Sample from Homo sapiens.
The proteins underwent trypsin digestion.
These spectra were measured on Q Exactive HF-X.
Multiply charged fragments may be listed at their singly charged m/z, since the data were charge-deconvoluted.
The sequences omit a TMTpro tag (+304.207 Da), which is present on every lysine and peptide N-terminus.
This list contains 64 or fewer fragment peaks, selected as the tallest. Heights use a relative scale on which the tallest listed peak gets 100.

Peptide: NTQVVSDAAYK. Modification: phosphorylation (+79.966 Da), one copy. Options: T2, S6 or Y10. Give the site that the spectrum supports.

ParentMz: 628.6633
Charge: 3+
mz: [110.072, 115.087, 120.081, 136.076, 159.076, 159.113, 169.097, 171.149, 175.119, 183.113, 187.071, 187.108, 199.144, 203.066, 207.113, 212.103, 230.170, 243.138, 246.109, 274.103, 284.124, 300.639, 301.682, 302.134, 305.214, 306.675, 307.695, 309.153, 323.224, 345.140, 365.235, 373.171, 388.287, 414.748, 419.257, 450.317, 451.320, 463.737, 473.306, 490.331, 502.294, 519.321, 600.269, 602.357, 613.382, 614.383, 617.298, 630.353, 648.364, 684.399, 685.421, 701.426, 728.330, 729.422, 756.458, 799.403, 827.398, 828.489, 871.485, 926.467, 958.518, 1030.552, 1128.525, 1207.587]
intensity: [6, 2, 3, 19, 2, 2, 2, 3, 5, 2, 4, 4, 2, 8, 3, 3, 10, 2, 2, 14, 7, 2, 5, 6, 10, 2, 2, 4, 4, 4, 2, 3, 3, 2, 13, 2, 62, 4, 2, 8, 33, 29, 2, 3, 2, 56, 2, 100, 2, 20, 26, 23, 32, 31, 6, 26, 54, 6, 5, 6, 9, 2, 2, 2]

The modification lies on T2, hence NT[+79.9663]QVVSDAAYK. With the modification on T2 there is a fit to b3 at 728.330, b4 at 827.398 and y6 at 958.518; with it on S6 there is not. T2 fits y2 at 614.383, b3 at 728.330 and b4 at 827.398; the alternative, Y10, fails to.

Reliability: 0.99
Matched peaks: 136.076 (immonium Y), 159.076 (int(DA-CO)), 159.113 (int(VS-CO)), 169.097 (int(VS-H2O)), 171.149 (int(VV-CO)), 187.071 (int(DA)), 187.108 (int(VS)), 199.144 (int(VV)), 203.066 (int(SD)), 274.103 (int(SDA)), 284.124 (int(VSD-H2O)), 302.134 (int(VSD)), 305.214 (whole tag), 307.695 (y2^2+), 345.140 (int(SDAA)), 373.171 (int(VSDA)), 419.257 (b1), 451.320 (y1), 502.294 (b2-H3PO4), 600.269 (b2), 614.383 (y2), 630.353 (b3-H3PO4), 685.421 (y3), 728.330 (b3), 729.422 (b4-H3PO4), 756.458 (y4), 799.403 (a4), 827.398 (b4), 828.489 (b5-H3PO4), 871.485 (y5), 926.467 (b5), 958.518 (y6), 1030.552 (b7-H3PO4), 1128.525 (b7)